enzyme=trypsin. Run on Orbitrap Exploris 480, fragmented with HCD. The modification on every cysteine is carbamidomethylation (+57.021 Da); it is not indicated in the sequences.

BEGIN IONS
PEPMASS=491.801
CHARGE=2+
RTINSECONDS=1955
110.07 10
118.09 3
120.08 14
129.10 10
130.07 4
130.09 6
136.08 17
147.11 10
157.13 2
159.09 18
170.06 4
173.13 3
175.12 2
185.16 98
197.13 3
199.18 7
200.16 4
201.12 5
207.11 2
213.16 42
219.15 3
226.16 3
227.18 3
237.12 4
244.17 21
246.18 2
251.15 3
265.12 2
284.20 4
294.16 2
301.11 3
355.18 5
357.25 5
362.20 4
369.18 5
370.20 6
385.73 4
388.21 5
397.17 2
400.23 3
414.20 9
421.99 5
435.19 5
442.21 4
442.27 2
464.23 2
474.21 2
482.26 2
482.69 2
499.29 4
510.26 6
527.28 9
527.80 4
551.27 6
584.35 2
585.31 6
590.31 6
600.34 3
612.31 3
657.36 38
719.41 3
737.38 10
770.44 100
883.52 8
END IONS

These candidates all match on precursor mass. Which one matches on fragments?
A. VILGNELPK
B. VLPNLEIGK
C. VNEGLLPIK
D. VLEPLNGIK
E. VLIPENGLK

Best fit: A
Tally of matched b and y ions: 10 for A, 6 for B, 4 for C, 6 for D and 7 for E.

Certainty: near certain
Fragment ions:
- 129.10: y1-H2O
- 130.09: y1-NH3
- 147.11: y1
- 185.16: a2
- 199.18: IL-CO internal
- 213.16: b2
- 226.16: y2-H2O
- 227.18: IL internal
- 244.17: y2
- 284.20: ILG internal
- 301.11: GNE internal
- 357.25: y3
- 385.73: y7²⁺
- 414.20: LGNE internal
- 442.27: y8²⁺
- 600.34: y5
- 657.36: y6
- 770.44: y7
- 883.52: y8